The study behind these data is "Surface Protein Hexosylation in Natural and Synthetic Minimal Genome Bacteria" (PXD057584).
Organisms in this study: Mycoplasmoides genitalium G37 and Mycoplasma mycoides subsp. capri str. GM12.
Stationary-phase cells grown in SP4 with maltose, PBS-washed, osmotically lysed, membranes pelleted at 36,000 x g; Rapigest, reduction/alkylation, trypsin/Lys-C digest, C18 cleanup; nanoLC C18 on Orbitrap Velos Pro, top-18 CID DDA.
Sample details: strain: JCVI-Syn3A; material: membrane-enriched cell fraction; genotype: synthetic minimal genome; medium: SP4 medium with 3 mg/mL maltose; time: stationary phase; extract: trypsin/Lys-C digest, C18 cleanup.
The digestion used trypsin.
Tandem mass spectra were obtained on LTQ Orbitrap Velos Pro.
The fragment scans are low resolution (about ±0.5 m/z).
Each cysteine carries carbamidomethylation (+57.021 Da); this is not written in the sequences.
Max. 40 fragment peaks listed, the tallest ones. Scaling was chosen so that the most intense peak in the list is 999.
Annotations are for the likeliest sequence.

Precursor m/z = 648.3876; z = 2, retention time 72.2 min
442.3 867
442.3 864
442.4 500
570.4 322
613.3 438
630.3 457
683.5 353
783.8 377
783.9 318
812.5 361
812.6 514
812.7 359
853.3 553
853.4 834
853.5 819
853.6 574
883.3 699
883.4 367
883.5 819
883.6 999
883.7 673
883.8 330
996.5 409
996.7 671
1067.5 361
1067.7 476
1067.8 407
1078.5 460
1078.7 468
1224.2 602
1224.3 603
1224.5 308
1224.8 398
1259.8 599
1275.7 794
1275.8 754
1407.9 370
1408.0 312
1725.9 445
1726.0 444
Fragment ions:
  442.3 y_4
  570.4 y_5
  683.5 y_6
  812.6 y_7
  883.6 y_8
  996.7 y_9
  1067.7 y_10
  613.3 b_6
Leading candidate: DLAIAELKPGIR
Posterior probability: 0.99
Lower-ranked matches: none
Formula: C58H102N16O17; Mass error: -0.2 ppm; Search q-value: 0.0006; Protein: Methionine aminopeptidase (map, A0AAE2EIU4); Termini: one end was not made by the enzyme